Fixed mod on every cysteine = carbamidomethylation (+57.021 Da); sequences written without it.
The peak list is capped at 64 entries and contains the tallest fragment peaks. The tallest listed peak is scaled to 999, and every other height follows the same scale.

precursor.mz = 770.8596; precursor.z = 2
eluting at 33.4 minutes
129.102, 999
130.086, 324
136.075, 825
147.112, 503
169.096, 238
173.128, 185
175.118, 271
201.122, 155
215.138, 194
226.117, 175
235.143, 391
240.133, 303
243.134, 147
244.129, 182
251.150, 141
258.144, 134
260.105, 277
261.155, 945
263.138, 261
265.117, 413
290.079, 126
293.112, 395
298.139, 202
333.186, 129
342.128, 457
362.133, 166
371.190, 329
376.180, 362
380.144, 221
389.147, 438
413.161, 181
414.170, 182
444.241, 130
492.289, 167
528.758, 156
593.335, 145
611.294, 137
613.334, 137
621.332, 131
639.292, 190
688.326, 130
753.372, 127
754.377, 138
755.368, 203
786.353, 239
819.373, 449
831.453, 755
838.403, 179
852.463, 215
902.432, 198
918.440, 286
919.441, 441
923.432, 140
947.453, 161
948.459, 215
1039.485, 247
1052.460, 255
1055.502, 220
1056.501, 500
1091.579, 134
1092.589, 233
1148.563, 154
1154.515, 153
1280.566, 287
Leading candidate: VCEIHFHEIN[+0.9840]NK, 0.99
PTMs: deamidation on N10
Calculated monoisotopic mass: 1539.7140 Da
Order not shown by the fragments: V1-C2, H7-E8
Explained peaks: 129.102 y1-H2O; 130.086 y1-NH3; 147.112 y1; 244.129 y2-NH3; 260.105 b2; 261.155 y2; 376.180 y3; 389.147 b3; 611.294 a5; 639.292 b5; 755.368 y6; 786.353 b6; 902.432 y7; 1039.485 y8; 1052.460 b8; 1280.566 b10

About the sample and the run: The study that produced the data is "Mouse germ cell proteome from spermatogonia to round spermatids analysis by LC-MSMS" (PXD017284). Material from Mus musculus was analysed. Conditions of this sample: material: male germ cells; fraction: fraction 1. Digest: trypsin. MS/MS on Q Exactive HF, fragmentation by HCD.